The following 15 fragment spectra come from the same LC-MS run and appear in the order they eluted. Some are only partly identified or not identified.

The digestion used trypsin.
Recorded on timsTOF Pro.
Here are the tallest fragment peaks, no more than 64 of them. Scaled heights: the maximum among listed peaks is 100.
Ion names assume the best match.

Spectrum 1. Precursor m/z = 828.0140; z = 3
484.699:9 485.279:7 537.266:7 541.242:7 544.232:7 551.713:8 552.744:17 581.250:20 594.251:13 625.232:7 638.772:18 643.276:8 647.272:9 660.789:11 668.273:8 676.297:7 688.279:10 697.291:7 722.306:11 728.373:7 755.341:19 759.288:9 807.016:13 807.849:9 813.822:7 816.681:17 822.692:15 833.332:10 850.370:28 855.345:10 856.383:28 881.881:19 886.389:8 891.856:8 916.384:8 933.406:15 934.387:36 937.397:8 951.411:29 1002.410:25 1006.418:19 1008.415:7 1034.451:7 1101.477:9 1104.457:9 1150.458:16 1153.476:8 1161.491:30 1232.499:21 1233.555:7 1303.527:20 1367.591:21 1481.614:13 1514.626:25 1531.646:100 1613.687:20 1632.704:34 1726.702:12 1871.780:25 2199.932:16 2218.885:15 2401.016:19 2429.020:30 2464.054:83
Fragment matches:
  755.34 y7
  856.38 y8 +T
  1104.46 y10 +TM[+15.9949]
  552.74 y10^2
  1161.49 y11 +G
  581.25 y11^2
  1531.65 y15
  1632.70 y16 +T
  594.25 b5
  722.31 b6 +Q
  850.37 b7 +Q
  951.41 b8 +T
  544.23 y10-NH3^2
  1514.63 y15-NH3
  807.85 y16-H2O^2
  1871.78 y18-NH3
  2199.93 y21-H2O
  833.33 b7-NH3
  933.41 b8-H2O
  934.39 b8-NH3
  1232.50 b11-H2O
  2218.89 b21-H2O
Peptide call: TYNTNQQTPDSAGTM[+15.9949]TAM[+31.9898]MSGVK
Reliability: less likely, 20%
Alternative assignments: TYNTNQQTPDSAGTM[+15.9949]TAMM[+31.9898]SGVK (less likely, 20%)

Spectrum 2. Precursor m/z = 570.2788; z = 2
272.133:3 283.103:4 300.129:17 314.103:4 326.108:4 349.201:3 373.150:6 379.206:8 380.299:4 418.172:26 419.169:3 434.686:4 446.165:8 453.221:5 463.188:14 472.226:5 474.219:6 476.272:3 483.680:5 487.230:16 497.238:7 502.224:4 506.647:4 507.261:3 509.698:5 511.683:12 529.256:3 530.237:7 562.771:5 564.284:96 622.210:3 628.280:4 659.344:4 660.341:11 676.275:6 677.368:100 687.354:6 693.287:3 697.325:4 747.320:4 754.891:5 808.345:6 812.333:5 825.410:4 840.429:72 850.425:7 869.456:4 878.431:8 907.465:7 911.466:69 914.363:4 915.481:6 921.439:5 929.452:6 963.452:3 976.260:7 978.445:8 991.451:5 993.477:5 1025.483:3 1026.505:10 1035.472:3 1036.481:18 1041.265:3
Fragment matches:
  379.21 y3 +GFR
  507.26 y4 +Q
  564.28 y5 +G
  677.37 y6 +L
  840.43 y7 +Y
  911.47 y8 +A
  300.13 b3 +[+57.0215]-GNA
  463.19 b4 +Y
  660.34 y6-NH3
  283.10 b3-NH3
  446.17 b4-NH3
  272.13 a3
Peptide call: [+57.0215]-GNAYLGQGFR
Reliability: more likely than not, 65%
Alternative assignments: none

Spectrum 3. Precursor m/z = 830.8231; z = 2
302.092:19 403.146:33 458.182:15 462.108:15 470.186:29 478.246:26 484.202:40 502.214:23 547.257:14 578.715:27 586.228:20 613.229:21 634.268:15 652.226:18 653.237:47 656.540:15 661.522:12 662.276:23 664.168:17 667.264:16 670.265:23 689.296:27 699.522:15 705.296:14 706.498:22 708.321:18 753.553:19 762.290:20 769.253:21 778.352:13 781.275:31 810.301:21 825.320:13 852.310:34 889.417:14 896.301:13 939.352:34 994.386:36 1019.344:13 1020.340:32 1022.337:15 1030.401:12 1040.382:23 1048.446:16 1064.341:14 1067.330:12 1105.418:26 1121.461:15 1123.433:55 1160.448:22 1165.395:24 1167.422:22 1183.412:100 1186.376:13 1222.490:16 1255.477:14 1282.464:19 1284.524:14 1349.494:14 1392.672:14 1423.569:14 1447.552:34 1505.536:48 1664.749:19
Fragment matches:
  478.25 y5
  1030.40 y10
  302.09 b3 +DDA
  403.15 b4 +T
  502.21 b5 +V
  1020.34 b10
  1183.41 b11 +Y
  1282.46 b12 +V
  484.20 b5-H2O
  613.23 b6-H2O
  670.27 b7-H2O
  1165.40 b11-H2O
Peptide call: DDATVEGC[+57.0215]DGYVASTT
Reliability: more likely than not, 80%
Alternative assignments: none

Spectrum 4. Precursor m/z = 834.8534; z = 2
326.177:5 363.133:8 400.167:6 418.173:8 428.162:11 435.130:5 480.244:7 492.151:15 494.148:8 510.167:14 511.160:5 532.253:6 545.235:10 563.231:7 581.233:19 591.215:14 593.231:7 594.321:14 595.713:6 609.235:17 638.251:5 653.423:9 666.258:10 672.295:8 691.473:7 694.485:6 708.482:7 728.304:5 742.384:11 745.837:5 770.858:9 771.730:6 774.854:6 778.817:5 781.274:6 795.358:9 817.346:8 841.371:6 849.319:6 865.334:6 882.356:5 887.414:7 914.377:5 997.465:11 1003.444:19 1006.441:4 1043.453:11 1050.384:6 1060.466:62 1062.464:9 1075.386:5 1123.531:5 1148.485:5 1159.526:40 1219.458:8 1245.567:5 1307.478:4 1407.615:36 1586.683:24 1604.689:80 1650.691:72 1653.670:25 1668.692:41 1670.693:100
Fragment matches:
  594.32 y5
  1003.44 y8 +DM[+15.9949]F
  1060.47 y9 +G
  1159.53 y10 +V
  510.17 b5
  609.24 b6 +V
  666.26 b7 +G
  781.27 b8 +D
  1075.39 b10 +M[+15.9949]F
  1043.45 y9-NH3
  492.15 b5-H2O
  591.22 b6-H2O
  1668.69 p
Peptide call: GGMTM[+31.9898]VGDM[+15.9949]FNYGLK
Reliability: less likely, 30%
Alternative assignments: GGM[+31.9898]TMVGDM[+15.9949]FNYGLK (less likely, 5%)

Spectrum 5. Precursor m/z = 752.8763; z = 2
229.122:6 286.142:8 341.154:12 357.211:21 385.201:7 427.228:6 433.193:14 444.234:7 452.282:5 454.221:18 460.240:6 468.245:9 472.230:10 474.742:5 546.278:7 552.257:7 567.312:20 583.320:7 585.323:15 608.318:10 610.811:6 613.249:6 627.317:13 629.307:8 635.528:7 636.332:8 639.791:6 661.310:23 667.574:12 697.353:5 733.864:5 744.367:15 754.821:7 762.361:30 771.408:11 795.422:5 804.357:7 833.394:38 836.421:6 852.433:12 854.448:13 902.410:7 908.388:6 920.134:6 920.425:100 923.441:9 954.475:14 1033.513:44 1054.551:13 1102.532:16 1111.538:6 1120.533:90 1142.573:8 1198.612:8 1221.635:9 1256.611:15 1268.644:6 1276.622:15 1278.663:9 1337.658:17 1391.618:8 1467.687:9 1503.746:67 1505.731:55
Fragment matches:
  433.19 y4
  546.28 y5 +I
  661.31 y6 +D
  762.36 y7 +T
  833.39 y8 +A
  920.43 y9 +S
  1033.51 y10 +I
  1120.53 y11 +S
  1276.62 y13 +GV
  229.12 b2 +LD
  286.14 b3 +G
  385.20 b4 +V
  472.23 b5 +S
  585.32 b6 +I
  902.41 y9-H2O
  1102.53 y11-H2O
  552.26 y11-NH3^2
  454.22 b5-H2O
  567.31 b6-H2O
  1054.55 b11-H2O
  357.21 a4
  744.37 p-NH3^2
Peptide call: LDGVSISATDIN[+0.9840]GNK
Reliability: more likely than not, 75%
Alternative assignments: LDGVSISATDINGN[+0.9840]K (less likely, 20%)

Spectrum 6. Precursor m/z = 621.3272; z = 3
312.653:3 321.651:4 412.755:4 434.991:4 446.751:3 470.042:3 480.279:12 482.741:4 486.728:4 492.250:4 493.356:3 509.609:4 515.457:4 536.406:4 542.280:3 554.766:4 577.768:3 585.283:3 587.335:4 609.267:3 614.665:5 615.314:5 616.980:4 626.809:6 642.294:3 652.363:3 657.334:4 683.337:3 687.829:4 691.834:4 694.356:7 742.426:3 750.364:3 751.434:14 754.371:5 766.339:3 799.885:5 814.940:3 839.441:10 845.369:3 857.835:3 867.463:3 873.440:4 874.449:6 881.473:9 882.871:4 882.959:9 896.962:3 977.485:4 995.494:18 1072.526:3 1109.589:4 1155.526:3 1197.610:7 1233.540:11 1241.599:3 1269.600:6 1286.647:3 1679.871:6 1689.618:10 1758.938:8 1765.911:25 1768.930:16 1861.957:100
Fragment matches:
  480.28 y4
  751.43 y7 +GTL
  995.49 y9 +DE
  839.44 y15^2
  882.96 y16^2 +S
  754.37 b7
  867.46 b8 +L
  1269.60 b12
  691.83 b13^2 +L
  977.49 y9-H2O
  874.45 y16-NH3^2
  482.74 b9-H2O^2
  683.34 b13-NH3^2
  1241.60 a12
  615.31 p-H2O^3
  1861.96 p
Peptide call: PSANRDLLDEGTLYVAK
Reliability: highly likely, 90%
Alternative assignments: none
Molecular formula: C81H132N22O28
Intensity explained: 46%
Bond coverage: 7 of 16

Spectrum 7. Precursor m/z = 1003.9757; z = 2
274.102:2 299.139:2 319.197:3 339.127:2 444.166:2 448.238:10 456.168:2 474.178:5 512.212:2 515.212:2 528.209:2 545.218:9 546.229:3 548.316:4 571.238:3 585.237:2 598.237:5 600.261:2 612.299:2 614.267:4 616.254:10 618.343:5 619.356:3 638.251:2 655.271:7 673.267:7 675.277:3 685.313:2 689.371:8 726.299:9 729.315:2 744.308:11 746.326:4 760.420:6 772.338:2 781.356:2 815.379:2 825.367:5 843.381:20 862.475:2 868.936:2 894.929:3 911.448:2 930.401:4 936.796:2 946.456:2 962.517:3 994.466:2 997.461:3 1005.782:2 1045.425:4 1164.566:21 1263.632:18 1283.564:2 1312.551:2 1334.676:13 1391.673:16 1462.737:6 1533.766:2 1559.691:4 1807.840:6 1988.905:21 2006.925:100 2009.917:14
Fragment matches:
  319.20 y3 +ATK
  448.24 y4 +E
  618.34 y6 +AV
  689.37 y7 +A
  760.42 y8 +A
  962.52 y10 +TT
  1164.57 y12 +SD
  1263.63 y13 +V
  1334.68 y14 +A
  1391.67 y15 +G
  1462.74 y16 +A
  1533.77 y17 +A
  474.18 b5
  545.22 b6 +A
  616.25 b7 +A
  673.27 b8 +G
  744.31 b9 +A
  843.38 b10 +V
  930.40 b11 +S
  1045.43 b12 +D
  1559.69 b18
  894.93 y20-H2O^2
  456.17 b5-H2O
  598.24 b7-H2O
  655.27 b8-H2O
  726.30 b9-H2O
  825.37 b10-H2O
  815.38 a10
  274.10 int. ASD
Peptide call: EAASDAAGAVSDTTAAAVEATK
Reliability: more likely than not, 75%
Alternative assignments: none

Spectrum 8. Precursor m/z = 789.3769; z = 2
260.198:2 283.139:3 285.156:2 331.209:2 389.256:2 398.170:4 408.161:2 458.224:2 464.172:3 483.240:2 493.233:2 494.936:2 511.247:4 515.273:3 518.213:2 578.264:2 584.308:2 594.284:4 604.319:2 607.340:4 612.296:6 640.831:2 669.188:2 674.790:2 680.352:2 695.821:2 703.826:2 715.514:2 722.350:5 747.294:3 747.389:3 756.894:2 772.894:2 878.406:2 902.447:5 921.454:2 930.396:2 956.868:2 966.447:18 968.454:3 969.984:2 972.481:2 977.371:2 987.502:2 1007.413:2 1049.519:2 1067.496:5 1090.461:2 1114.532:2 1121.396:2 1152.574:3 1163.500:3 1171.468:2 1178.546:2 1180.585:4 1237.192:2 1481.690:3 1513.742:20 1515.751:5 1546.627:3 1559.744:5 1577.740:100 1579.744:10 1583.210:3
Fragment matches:
  260.20 y2 +LK
  607.34 y5 +AEF
  966.45 y8 +PM[+15.9949]D
  1067.50 y9 +T
  1180.59 y10 +L
  283.14 b3 +PGQ
  398.17 b4 +D
  511.25 b5 +L
  612.30 b6 +T
  703.83 y12-NH3^2
  493.23 b5-H2O
  594.28 b6-H2O
  1577.74 p
Peptide call: PGQDLTPM[+15.9949]DAEFLK
Reliability: highly likely, 90%
Alternative assignments: none
Molecular formula: C69H108N16O24S
Intensity explained: 52%
Bond coverage: 6 of 13

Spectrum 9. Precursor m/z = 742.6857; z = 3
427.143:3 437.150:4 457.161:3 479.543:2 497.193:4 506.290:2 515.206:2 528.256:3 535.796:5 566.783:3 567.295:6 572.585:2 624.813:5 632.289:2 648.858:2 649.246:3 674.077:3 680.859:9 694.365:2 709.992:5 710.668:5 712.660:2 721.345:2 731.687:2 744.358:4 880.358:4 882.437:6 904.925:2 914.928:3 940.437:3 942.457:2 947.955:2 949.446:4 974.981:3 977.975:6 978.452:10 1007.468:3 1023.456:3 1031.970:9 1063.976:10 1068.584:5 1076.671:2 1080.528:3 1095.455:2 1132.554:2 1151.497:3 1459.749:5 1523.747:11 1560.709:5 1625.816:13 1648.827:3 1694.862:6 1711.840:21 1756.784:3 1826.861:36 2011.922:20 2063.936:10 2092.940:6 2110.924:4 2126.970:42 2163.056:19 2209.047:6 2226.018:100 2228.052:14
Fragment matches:
  680.86 y13^2
  1523.75 y14 +Y
  1711.84 y16 +ST
  1826.86 y17 +D
  949.45 y18^2 +A
  977.98 y19^2 +G
  2011.92 y20 +G
  2126.97 y21 +N[+0.9840]
  1063.98 y21^2
  515.21 b6
  1151.50 b12
  632.29 y6-NH3
  1068.58 y11-CH4SO
  1459.75 y14-CH4SO
  904.93 y17-H2O^2
  940.44 y18-H2O^2
  497.19 b6-H2O
  1560.71 b16-NH3
Peptide call: VN[+0.9840]GGADSTYIDGIDVVM[+15.9949]GGGRR
Reliability: more likely than not, 80%
Alternative assignments: none

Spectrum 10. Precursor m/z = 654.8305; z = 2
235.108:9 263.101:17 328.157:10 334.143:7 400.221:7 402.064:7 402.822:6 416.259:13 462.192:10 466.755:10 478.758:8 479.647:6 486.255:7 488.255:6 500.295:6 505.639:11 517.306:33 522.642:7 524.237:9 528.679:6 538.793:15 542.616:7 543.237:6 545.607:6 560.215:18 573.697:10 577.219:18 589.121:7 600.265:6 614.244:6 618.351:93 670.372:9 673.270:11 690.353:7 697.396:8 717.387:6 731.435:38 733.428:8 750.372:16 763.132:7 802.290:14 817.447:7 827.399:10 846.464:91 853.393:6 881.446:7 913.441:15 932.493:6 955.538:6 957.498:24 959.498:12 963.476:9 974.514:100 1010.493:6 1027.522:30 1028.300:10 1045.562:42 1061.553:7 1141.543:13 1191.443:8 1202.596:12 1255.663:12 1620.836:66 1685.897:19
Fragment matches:
  416.26 y3 +QLR
  517.31 y4 +T
  618.35 y5 +T
  731.44 y6 +I
  846.46 y7 +D
  974.51 y8 +Q
  1045.56 y9 +A
  263.10 b2 +DF
  334.14 b3 +A
  462.19 b4 +Q
  577.22 b5 +D
  957.50 y8-NH3
  478.76 y8-H2O^2
  673.27 b6-NH3
  235.11 a2
Peptide call: DFAQDITTQLR picked at isotope +1
Reliability: almost certain, 99%
Alternative assignments: none
Molecular formula: C56H90N16O20
Intensity explained: 50%
Bond coverage: 7 of 10

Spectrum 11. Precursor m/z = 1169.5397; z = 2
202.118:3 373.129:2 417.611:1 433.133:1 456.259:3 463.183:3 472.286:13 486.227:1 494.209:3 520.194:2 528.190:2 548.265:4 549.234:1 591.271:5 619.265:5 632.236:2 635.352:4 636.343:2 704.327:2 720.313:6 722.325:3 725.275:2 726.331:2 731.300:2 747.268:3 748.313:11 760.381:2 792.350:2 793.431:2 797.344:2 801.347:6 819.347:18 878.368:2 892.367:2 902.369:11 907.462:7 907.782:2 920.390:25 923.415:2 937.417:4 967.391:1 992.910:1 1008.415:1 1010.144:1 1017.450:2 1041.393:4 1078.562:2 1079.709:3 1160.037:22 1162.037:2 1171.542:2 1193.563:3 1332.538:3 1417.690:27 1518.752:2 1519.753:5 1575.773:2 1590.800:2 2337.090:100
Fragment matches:
  472.29 y4
  635.35 y5 +Y
  793.43 y7 +GT
  907.46 y8 +N
  1417.69 y13
  1518.75 y14 +T
  373.13 b4
  520.19 b5 +F
  619.27 b6 +V
  748.31 b7 +E
  819.35 b8 +A
  920.39 b9 +T
  1017.45 b10 +P
  801.35 b8-H2O
  591.27 a6
  720.31 a7
  1160.04 p-H2O^2
  2337.09 p
  1519.75 y14 13C
Peptide call: DGEAFVEATPENAVNGTYPLSR picked at isotope +1
Reliability: about even, 45%
Alternative assignments: DGEAFVEATPEN[+0.9840]AVNGTYPLSR (less likely, 25%); DGEAFVEATPENAVN[+0.9840]GTYPLSR (less likely, 5%)

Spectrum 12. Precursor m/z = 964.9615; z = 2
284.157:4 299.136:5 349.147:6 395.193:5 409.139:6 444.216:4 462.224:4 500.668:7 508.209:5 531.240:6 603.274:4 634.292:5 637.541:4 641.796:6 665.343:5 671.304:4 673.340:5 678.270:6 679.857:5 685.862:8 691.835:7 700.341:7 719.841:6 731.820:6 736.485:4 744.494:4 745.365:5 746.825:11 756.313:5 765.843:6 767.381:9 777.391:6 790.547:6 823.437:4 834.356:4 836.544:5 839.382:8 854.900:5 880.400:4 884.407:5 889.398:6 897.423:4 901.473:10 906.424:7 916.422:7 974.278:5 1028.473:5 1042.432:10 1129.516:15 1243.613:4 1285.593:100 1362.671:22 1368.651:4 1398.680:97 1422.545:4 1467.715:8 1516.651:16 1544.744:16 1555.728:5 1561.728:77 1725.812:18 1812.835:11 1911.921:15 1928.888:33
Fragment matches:
  531.24 y4
  1285.59 b11
  1398.68 b12 +L
  1561.73 b13 +Y
  906.42 b15^2 +YS
  634.29 b11-H2O^2
  897.42 b15-H2O^2
Peptide call: [+57.0215]-VSTVTHPVEYDLYYSV
Reliability: less likely, 30%
Alternative assignments: none

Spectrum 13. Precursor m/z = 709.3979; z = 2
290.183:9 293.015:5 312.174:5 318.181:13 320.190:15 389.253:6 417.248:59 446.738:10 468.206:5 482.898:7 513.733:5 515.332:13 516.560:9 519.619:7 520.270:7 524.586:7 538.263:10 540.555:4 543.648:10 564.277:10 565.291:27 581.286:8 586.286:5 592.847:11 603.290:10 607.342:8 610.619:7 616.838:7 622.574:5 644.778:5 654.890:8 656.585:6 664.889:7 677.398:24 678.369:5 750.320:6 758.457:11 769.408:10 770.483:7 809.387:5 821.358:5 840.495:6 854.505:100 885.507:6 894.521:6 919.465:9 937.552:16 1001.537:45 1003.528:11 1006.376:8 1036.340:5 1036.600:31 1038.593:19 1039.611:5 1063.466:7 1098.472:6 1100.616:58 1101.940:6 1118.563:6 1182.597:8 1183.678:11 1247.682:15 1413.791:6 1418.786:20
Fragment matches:
  515.33 y4
  854.51 y7 +PLE
  1001.54 y8 +M[+15.9949]
  1100.62 y9 +V
  1247.68 y10 +F
  318.18 b2 +[+57.0215]-IF
  417.25 b3 +V
  564.28 b4 +M[+15.9949]
  1183.68 y10-CH4SO
  290.18 a2
  389.25 a3
  677.40 p-CH4SO^2
Peptide call: [+57.0215]-IFVM[+15.9949]PLEQVIR
Reliability: highly likely, 85%
Alternative assignments: none
Molecular formula: C65H108N16O17S
Intensity explained: 45%
Bond coverage: 5 of 10

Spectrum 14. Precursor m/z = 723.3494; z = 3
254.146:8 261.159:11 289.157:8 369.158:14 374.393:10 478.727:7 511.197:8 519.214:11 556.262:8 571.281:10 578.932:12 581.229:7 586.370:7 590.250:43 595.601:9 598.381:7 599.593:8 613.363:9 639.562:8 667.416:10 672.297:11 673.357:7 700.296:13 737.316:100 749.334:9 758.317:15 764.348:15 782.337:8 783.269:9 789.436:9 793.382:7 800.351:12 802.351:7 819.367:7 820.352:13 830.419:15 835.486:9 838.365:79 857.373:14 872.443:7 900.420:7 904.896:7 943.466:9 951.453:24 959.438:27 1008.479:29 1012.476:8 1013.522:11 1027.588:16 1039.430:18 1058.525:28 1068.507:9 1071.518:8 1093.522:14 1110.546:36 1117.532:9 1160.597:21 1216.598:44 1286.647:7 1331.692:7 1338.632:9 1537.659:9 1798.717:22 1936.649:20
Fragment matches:
  289.16 y2 +NR
  519.21 y4 +DD
  590.25 y5 +A
  737.32 y6 +F
  369.16 y6^2
  838.37 y7 +T
  951.45 y8 +L
  1008.48 y9 +G
  749.33 y13^2
  261.16 b2 +FL
  613.36 b6
  830.42 b8 +GC[+57.0215]
  1058.53 b10 +EV
  1216.60 b12 +TG
  820.35 y7-H2O
  1537.66 y14-NH3
Peptide call: FLVGPVGC[+57.0215]EVTGLTFADDNR picked at isotope +1
Reliability: almost certain, 99%
Alternative assignments: none
Molecular formula: C95H147N25O31S
Intensity explained: 45%
Bond coverage: 12 of 19

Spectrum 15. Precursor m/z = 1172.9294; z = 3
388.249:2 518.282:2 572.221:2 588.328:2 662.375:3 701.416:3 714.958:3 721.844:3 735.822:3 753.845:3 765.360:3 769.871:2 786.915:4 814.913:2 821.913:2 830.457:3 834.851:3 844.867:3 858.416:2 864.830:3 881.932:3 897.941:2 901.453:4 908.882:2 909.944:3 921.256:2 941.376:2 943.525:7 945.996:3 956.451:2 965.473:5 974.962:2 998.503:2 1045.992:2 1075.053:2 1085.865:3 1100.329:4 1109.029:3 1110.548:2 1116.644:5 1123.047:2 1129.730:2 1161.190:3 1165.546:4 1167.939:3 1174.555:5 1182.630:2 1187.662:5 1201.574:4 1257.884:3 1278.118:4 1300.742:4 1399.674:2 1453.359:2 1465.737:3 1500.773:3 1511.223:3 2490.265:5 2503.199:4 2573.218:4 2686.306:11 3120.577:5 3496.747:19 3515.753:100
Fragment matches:
  388.25 y4
  588.33 y6 +AE
  701.42 y7 +L
  830.46 y8 +E
  943.53 y9 +L
  2490.27 y24
  1182.63 b12
  901.45 b18^2
  965.47 b19^2 +Q
  1109.03 b22^2 +GTE
  1165.55 b23^2 +L
  2573.22 b26 +ATA
  2686.31 b27 +L
  1123.05 y22-H2O^2
  956.45 b19-H2O^2
  1278.12 b26-H2O^2
  1399.67 b28-NH3^2
  3515.75 p
Peptide call: AGVIGVSEDVVRADC[+57.0215]VSSQGTELATALELAEIAGK picked at isotope +1
Reliability: highly likely, 90%
Alternative assignments: none
Molecular formula: C148H251N41O55S
Intensity explained: 53%
Bond coverage: 11 of 34